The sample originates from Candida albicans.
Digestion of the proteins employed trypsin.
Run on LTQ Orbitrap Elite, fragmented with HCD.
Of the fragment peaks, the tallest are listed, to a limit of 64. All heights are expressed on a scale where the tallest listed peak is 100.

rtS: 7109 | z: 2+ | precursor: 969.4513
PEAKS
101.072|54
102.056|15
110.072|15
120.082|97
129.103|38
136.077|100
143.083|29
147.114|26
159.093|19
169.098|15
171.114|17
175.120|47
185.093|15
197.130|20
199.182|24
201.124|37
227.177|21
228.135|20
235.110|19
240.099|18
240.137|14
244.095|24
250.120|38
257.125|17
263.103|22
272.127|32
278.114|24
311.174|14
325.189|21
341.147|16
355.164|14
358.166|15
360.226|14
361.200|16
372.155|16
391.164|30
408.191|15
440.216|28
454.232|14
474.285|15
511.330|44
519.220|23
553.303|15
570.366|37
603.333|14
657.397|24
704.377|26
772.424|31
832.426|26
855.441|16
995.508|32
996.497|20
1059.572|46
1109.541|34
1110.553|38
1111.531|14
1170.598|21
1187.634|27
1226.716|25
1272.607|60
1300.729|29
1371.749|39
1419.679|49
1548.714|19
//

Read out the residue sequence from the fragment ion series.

From precursor m/z 969.4513 and charge 2+, the neutral mass comes to 1936.888 Da.

y ions: C-terminus first, starting mass water plus a proton (19.018):
y1 175.120: +156.102 = R
y2 361.200: +186.080 = W
y3 474.285: +113.085 = L/I
y4 603.333: +129.048 = E
y5 704.377: +101.044 = T
y6 832.426: +128.049 = Q
y7 995.508: +163.082 = Y
y8 1109.541: +114.033 = N
y9 1272.607: +163.066 = Y
y10 1419.679: +147.072 = F
Last y ion to MH+: 518.22 = a gap that this step does not resolve

b ladder from the N-terminus, baseline proton = 1.007:
b2 263.103: +262.096 = a gap consistent with D + F, or M + M
b3 391.164: +128.061 = Q
b4 519.220: +128.056 = Q

Reading, N- to C-terminus: <262.096>QQFYNYQTELWR (unresolved stretches are given as masses). Any L could be I.

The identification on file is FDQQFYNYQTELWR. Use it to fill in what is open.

FD accounts for the 262.096 gap (calc. 262.095).
Its calculated mass is 1936.874 Da, and the precursor gives 1936.888.

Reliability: very high
Peak assignments: {"imm. Q": 101.072, "imm. E": 102.056, "imm. F": 120.082, "imm. Y": 136.077, "imm. W": 159.093, "y1": 175.120, "a2": 235.110, "b2": 263.103, "y2": 361.200, "internal DQQ": 372.155, "b3": 391.164, "y3": 474.285, "b4": 519.220, "y4": 603.333, "y5": 704.377, "y6": 832.426, "y7": 995.508, "y8": 1109.541, "y8+i": 1110.553, "y9": 1272.607, "y10": 1419.679}